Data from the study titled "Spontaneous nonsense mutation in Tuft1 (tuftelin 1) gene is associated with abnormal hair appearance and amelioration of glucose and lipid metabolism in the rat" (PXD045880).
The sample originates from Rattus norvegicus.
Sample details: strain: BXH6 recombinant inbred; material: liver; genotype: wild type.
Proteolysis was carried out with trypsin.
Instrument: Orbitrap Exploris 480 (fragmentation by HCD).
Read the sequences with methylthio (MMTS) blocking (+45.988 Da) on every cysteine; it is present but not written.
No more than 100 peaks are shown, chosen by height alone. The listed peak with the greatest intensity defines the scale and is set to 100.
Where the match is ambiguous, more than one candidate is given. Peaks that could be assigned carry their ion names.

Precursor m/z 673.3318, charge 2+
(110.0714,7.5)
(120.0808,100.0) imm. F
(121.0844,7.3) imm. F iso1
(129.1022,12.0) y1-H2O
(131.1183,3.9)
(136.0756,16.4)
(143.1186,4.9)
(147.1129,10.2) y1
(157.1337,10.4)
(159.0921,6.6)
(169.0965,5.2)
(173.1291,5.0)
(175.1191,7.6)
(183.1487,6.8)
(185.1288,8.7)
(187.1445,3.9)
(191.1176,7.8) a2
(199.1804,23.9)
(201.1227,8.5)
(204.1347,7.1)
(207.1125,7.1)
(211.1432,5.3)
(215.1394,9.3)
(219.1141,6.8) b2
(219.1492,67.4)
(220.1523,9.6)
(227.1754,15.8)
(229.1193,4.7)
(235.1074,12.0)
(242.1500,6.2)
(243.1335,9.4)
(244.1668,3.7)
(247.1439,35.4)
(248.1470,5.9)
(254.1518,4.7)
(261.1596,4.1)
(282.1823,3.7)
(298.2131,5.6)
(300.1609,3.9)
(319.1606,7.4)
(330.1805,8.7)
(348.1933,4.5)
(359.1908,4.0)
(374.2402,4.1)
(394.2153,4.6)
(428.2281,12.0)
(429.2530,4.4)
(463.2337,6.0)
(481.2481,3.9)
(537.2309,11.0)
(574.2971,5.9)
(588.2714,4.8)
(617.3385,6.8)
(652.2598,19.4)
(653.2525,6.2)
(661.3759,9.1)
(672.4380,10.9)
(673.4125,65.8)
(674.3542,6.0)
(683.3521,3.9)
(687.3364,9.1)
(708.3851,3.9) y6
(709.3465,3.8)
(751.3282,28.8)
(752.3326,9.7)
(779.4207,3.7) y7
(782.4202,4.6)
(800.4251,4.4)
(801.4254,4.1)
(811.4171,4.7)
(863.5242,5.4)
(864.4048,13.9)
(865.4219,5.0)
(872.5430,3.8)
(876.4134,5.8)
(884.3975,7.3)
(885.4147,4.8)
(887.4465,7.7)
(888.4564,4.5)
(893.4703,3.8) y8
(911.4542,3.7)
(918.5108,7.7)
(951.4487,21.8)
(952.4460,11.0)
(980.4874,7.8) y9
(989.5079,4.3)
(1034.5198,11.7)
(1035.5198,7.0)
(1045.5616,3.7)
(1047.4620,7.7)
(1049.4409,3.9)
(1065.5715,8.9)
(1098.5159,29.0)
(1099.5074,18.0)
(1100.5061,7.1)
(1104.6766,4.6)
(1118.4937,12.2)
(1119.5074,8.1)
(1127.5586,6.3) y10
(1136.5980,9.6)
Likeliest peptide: FAFSNALCLSVK [strong]
Matched intensity: 17%; Bond coverage: 6 of 11; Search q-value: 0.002; From protein: DUF155 domain-containing protein (Rmnd1, Q1W176); Protein positions: 304-315; Protein's organism: Rattus norvegicus; Observed mass: 1344.649 Da